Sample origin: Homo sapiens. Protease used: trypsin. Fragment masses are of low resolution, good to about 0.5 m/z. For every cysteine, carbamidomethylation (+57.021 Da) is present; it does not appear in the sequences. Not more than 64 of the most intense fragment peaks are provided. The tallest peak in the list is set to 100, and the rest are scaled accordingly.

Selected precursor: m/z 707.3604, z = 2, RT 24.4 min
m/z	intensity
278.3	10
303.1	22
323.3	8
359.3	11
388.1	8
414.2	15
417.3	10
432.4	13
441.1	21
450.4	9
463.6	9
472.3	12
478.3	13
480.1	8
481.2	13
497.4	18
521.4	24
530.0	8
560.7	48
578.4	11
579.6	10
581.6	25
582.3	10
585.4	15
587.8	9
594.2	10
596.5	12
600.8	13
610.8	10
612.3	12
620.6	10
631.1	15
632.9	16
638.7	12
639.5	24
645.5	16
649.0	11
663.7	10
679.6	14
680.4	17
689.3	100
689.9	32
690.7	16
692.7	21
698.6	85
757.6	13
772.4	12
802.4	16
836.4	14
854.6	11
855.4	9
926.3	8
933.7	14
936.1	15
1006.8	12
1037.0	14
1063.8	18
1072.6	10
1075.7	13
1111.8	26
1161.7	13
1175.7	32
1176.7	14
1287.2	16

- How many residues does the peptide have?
  11 amino acid residues.

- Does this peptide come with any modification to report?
  No reportable modification.

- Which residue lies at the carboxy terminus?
  Arginine (R).

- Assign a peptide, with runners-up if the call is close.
  1. HTIEMIEKEQR, near certain

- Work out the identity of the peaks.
    303.1 y2
  414.2 y3-H2O
  432.4 y3
  481.2 b4
  594.2 b5-H2O
  612.3 b5
  689.3 y5
  698.6 precursor-H2O++
  802.4 y6
  836.4 b7-H2O
  854.6 b7
  1111.8 b9
  1175.7 y9
  1176.7 y9 isotope

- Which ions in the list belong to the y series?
  y2, y3, y5, y6 and y9.

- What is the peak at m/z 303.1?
  You are looking at y2 at m/z 303.1, which corresponds to the last 2 residues (QR), charge 1+.

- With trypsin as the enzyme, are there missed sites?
  Missed sites: 1, after K8.

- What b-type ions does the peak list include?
  b4, b5, b7 and b9.